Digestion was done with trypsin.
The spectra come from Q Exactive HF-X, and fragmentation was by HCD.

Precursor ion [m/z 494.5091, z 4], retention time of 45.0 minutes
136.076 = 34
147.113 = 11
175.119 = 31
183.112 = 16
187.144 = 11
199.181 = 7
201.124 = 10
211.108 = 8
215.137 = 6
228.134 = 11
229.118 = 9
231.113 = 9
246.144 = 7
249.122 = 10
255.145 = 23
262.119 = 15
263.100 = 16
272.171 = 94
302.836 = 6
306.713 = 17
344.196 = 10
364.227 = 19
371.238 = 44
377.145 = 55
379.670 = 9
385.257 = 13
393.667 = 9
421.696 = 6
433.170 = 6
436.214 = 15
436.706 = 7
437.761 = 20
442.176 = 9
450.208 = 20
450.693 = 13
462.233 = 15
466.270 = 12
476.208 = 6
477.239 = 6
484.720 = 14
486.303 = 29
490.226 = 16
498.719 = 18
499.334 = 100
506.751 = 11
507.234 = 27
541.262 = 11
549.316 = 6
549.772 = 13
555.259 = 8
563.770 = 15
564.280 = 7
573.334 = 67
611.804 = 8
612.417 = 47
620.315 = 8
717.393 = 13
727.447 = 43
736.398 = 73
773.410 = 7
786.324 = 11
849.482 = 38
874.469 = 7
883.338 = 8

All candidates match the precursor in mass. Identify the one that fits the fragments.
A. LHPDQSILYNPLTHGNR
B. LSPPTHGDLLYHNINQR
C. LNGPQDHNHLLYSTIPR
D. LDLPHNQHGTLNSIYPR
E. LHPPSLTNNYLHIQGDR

Option C: LNGPQDHNHLLYSTIPR. b and y ions matched: 1 for A, 2 for B, 11 for C, 4 for D and 1 for E.

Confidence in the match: 99%
Ion assignments: 136.076 -> imm. Y, 175.119 -> y1, 187.144 -> internal-TI-CO, 211.108 -> b2-NH3, 215.137 -> internal-TI, 228.134 -> b2, 255.145 -> y2-NH3, 272.171 -> y2, 385.257 -> y3, 486.303 -> y4, 498.719 -> b9-NH3++, 507.234 -> b9++, 555.259 -> b10-NH3++, 563.770 -> b10++, 573.334 -> y5, 611.804 -> b11-NH3++, 620.315 -> b11++, 736.398 -> y6, 849.482 -> y7